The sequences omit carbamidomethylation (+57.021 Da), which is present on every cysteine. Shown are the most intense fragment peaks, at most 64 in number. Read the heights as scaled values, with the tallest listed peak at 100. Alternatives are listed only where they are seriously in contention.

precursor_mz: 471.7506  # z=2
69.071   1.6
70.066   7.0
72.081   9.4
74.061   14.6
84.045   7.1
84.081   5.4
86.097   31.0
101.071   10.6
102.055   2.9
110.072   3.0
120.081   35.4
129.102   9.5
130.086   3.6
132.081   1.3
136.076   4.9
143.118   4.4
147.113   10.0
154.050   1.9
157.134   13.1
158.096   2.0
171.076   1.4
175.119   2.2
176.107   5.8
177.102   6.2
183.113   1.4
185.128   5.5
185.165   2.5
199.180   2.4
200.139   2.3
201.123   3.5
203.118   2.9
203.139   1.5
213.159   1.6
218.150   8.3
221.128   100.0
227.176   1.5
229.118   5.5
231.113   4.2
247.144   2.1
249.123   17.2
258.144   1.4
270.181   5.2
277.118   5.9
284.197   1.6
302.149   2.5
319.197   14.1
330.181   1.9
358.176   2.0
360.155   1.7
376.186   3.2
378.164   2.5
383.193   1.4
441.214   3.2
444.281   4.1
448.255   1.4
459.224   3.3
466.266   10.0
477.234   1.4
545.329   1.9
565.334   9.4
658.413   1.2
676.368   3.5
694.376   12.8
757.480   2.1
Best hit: TFEVFTAK
Match confidence: 0.99
Modifications: none | Theoretical neutral mass: 941.4858 Da | Precursor mass error: +0.9 ppm | Bonds covered: 6 of 7 | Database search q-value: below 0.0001 | Neutral mass: 941.487 Da | Order taken from the database: T1-F2
Assignments: immonium V (72.081) | a1 (74.061) | immonium E-H2O (84.045) | immonium K-NH3 (84.081) | immonium E (102.055) | immonium F (120.081) | y1-H2O (129.102) | y1-NH3 (130.086) | y1 (147.113) | y2-H2O (200.139) | y2-NH3 (201.123) | y2 (218.150) | a2 (221.128) | internal EV (229.118) | b2-H2O (231.113) | internal VF (247.144) | b2 (249.123) | internal FE (277.118) | y3 (319.197) | internal FEV-H2O (358.176) | b3-H2O (360.155) | internal FEV (376.186) | b3 (378.164) | y4-H2O (448.255) | b4-H2O (459.224) | y4 (466.266) | b4 (477.234) | y5 (565.334) | y6-H2O (676.368) | y6 (694.376)

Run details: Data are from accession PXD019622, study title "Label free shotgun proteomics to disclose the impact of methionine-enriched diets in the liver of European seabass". The specimen is from Dicentrarchus labrax. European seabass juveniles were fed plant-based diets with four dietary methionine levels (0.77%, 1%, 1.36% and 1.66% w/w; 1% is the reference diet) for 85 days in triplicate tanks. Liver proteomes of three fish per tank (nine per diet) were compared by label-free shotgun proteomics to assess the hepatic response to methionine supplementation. Conditions of this sample: material: liver; time: 85 days of feeding. Digestion of the proteins employed trypsin. Spectrometer: Q Exactive.